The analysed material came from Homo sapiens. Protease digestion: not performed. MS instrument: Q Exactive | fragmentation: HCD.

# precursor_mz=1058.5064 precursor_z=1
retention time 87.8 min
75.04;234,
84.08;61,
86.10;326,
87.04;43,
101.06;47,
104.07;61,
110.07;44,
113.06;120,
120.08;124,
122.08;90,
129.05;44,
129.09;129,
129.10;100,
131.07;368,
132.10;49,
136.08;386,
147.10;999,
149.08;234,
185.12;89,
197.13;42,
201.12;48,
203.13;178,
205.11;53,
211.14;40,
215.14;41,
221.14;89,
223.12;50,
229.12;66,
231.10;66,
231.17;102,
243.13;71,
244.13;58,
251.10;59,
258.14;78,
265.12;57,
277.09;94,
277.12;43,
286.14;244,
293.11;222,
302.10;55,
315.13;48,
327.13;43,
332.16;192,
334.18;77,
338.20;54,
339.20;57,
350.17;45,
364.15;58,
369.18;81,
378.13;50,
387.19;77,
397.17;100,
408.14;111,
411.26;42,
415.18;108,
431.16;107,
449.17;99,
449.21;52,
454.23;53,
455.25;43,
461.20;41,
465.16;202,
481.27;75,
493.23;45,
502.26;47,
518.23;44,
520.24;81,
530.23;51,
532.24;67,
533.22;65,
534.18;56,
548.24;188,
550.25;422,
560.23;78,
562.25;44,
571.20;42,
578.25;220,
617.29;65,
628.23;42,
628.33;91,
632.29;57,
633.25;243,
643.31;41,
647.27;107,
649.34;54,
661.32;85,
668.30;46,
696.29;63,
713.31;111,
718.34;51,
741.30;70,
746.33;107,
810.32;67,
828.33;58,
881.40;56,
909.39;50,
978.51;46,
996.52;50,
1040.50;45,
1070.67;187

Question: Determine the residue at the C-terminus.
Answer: L/I, that is, leucine or isoleucine.

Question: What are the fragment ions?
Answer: immonium L/I (86.10), y1 (132.10), immonium Y (136.08), y2 (231.17), a2 (265.12), int DGI (286.14), b2 (293.11), int EDG (302.10), int YSV-H2O (332.16), int GIY (334.18), int YSV (350.17), b3 (408.14), int EDGI (415.18), b4 (465.16), y4 (481.27), a5 (550.25), b5-H2O (560.23), b5 (578.25), a6 (713.31), b6 (741.30), b7 (828.33), b8-H2O (909.39), precursor-H2O (1040.50)

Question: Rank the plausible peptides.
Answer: YEDGIYSVI (almost certain)

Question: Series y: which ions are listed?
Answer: y1, y2 and y4.

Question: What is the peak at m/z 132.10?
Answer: mz=132.10; ion=y1; description=the last residue (I), charge 1+

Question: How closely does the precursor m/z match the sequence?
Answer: That is an error of +2.2 ppm, since the calculated m/z is 1058.5041.